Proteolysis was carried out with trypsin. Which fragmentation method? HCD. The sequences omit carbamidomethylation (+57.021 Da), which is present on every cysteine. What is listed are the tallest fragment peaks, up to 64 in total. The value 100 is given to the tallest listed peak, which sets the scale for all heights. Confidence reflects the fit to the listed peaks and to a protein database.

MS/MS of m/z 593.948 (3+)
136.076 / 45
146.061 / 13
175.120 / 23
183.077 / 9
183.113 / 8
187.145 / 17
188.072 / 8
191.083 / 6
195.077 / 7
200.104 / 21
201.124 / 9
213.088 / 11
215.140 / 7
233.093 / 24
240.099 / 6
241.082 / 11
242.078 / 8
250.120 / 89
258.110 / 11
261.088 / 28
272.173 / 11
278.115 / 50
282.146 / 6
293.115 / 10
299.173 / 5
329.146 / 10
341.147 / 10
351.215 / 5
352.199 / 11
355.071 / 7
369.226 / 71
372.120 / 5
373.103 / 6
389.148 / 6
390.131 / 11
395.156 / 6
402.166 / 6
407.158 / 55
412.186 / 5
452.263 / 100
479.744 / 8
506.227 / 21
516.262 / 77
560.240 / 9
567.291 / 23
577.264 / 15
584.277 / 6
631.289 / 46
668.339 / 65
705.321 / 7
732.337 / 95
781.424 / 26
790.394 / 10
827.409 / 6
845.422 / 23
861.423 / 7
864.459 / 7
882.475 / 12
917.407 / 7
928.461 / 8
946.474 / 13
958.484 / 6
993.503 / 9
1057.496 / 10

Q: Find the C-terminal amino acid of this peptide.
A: R, arginine.

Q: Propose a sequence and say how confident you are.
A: NYEVAQETLTDM(ox)PPR
Posterior probability: 99%

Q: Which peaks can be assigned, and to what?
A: {"Y immonium": 136.076, "y1": 175.120, "TL-CO internal": 187.145, "AQ internal": 200.104, "TL internal": 215.140, "QE-H2O internal": 240.099, "a2": 250.120, "QE internal": 258.110, "b2-NH3": 261.088, "y2": 272.173, "b2": 278.115, "YE internal": 293.115, "VAQ internal": 299.173, "AQE internal": 329.146, "y3-H2O": 351.215, "y3-NH3": 352.199, "y3": 369.226, "b3-H2O": 389.148, "b3-NH3": 390.131, "b3": 407.158, "y4-CH4SO": 452.263, "b4": 506.227, "y4": 516.262, "b5-NH3": 560.240, "y5-CH4SO": 567.291, "b5": 577.264, "y5": 631.289, "y6-CH4SO": 668.339, "b6": 705.321, "y6": 732.337, "y7-CH4SO": 781.424, "y7-H2O": 827.409, "y7": 845.422, "y8-CH4SO": 882.475, "b8-H2O": 917.407, "y8-H2O": 928.461, "y8": 946.474, "y9-H2O": 1057.496}